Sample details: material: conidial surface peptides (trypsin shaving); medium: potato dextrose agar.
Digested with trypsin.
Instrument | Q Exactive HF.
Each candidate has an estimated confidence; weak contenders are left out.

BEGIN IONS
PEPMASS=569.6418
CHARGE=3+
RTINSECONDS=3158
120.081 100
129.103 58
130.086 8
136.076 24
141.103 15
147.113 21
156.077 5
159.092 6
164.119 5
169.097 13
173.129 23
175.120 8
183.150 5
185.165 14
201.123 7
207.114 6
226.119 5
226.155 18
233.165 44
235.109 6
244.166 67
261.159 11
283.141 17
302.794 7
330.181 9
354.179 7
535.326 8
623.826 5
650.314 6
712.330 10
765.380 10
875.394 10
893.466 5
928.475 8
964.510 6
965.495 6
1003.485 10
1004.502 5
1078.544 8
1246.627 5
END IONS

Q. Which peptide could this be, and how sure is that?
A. LFSLPANAKDDYKPK [99%]

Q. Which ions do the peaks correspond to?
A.
  120.081 F immonium
  129.103 y_1-H2O+
  130.086 y_1-NH3+
  136.076 Y immonium
  141.103 internal PA-CO
  147.113 y_1+
  169.097 internal PA
  173.129 internal SL-CO
  201.123 internal SL
  207.114 internal FS-CO
  226.155 y_2-H2O+
  233.165 a_2+
  235.109 internal FS
  244.166 y_2+
  261.159 b_2+
  283.141 internal PAN
  330.181 b_3-H2O+
  354.179 internal PANA
  535.326 y_4+
  623.826 y_11++
  765.380 y_6+
  893.466 y_7+
  964.510 y_8+
  1078.544 y_9+

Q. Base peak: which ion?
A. m/z 120.081 is due to F immonium, that is, the immonium ion of phenylalanine.

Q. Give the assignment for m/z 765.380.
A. Assignment for m/z 765.380: y_6+, i.e. the last 6 residues (DDYKPK), charge 1+.

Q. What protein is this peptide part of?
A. Dipeptidyl-peptidase 5 (AFUA_2G09030, P0C959, Aspergillus fumigatus), residues 365 to 379 (shared; other genes: 3).

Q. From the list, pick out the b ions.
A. b2.